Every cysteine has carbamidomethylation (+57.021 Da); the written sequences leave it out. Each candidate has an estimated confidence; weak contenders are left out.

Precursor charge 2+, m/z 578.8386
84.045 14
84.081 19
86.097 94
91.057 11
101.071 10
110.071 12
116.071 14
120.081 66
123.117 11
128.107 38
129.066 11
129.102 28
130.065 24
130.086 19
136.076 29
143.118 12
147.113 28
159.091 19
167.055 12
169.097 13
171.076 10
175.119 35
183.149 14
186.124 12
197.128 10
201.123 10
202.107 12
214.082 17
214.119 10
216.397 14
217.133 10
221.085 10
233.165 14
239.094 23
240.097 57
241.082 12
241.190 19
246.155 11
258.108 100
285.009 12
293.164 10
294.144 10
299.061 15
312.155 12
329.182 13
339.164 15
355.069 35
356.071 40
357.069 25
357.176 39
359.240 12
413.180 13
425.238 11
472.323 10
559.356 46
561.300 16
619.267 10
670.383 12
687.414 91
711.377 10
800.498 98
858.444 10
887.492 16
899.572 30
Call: [Acetyl]-TNVIQSLLAR
Confidence: good, 85%
Formula: C50H89N15O16
Intensity explained: 50%
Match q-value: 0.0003
Precursor neutral mass: 1155.663 Da
Residues the ladder does not order: T1-N2
Ion assignments: imm. Q-NH3 = 84.05; imm. L/I = 86.10; imm. Q = 101.07; a(1) = 116.07; y(1) = 175.12; int NV-CO = 186.12; int SL = 201.12; int NV = 214.12; b(2)-H2O = 240.10; b(2)-NH3 = 241.08; y(2) = 246.16; b(2) = 258.11; a(3) = 329.18; b(3)-H2O = 339.16; b(3) = 357.18; y(3) = 359.24; y(4) = 472.32; y(5) = 559.36; y(6)-NH3 = 670.38; y(6) = 687.41; y(7) = 800.50; y(8) = 899.57

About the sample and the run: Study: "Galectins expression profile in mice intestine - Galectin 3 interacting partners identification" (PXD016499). Organism of origin: Mus musculus. Recorded for this sample: strain: C57BL/6; material: jejunum enterocytes. Proteins were digested with trypsin. Fragmentation type: HCD.